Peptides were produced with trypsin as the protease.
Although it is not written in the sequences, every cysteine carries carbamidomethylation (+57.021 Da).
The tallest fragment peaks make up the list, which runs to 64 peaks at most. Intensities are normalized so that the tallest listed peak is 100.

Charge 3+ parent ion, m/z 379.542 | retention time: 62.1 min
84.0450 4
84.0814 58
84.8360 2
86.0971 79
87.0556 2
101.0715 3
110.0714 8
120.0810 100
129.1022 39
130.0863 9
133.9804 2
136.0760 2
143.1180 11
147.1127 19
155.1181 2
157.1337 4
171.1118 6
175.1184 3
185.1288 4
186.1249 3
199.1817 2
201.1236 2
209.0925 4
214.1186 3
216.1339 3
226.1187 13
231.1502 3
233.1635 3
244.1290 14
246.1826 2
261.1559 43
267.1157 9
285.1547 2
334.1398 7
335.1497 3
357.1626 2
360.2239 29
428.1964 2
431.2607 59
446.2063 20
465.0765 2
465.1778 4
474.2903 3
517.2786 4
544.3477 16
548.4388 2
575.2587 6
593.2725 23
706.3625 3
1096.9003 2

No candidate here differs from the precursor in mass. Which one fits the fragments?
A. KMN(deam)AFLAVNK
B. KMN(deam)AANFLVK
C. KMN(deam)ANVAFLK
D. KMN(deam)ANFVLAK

Choice A (KMN(deam)AFLAVNK). In terms of matched b and y ions, the counts are 9 for A, 3 for B, 2 for C and 2 for D.

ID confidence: high
What each peak is:
84.08 → imm K-17
86.10 → imm L/I
87.06 → imm N
120.08 → imm F
129.10 → y1-18
130.09 → y1-17
143.12 → internal AV-28
147.11 → y1
157.13 → internal LA-28
171.11 → internal AV
185.13 → internal LA
186.12 → internal VN-28
214.12 → internal VN
216.13 → y4^2
244.13 → y2-17
261.16 → y2
285.15 → internal AVN
334.14 → internal N(deam)AF
357.16 → b3-18
360.22 → y3
428.20 → b4-18
431.26 → y4
446.21 → b4
465.18 → internal MN(deam)AF
544.35 → y5
575.26 → b5-18
593.27 → b5
706.36 → b6